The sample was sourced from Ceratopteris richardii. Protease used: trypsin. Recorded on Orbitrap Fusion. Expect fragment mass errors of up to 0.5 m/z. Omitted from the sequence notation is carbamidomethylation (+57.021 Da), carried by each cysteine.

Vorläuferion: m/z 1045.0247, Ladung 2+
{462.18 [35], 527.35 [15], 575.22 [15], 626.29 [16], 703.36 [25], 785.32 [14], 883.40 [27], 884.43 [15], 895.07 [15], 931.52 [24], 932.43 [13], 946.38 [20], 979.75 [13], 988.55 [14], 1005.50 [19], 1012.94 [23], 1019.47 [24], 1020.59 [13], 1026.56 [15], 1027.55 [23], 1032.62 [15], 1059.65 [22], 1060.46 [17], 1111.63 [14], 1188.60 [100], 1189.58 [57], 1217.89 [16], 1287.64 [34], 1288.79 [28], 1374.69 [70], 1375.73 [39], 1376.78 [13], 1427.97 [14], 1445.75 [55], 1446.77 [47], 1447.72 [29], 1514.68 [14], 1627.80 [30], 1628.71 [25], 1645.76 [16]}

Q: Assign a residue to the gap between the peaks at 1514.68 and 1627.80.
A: They sit 113.12 apart, and that matches leucine or isoleucine (L/I) (residue mass 113.08).

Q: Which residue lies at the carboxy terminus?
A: Arginine, R.

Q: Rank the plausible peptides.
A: {"SGAEVTVASVEQDLQIEASR": 0.99}

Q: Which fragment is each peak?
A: 462.18 y4, 575.22 y5, 703.36 y6, 931.52 y8, 1059.65 y9, 1188.60 y10, 1287.64 y11, 1374.69 y12, 1445.75 y13, 1645.76 y15, 1514.68 b15, 1627.80 b16, 527.35 b6-H2O, 626.29 b7-H2O, 785.32 b9-NH3, 883.40 b10-H2O, 884.43 b10-H2O M+1, 932.43 y8 M+1, 1060.46 y9 M+1, 1189.58 y10 M+1, 1288.79 y11 M+1, 1375.73 y12 M+1, 1446.77 y13 M+1, 1628.71 b16 M+1

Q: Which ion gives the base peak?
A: The peak at m/z 1188.60 is the ion y10, which here means the last 10 residues (EQDLQIEASR), charge 1+.

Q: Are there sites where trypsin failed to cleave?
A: The peptide contains none.

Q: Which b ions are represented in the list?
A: b15 and b16.

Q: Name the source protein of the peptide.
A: DJ-1/PfpI domain-containing protein (KP509_37G011600, A0A8T2Q6A4), residues 86 to 105 (shared; other genes: 1).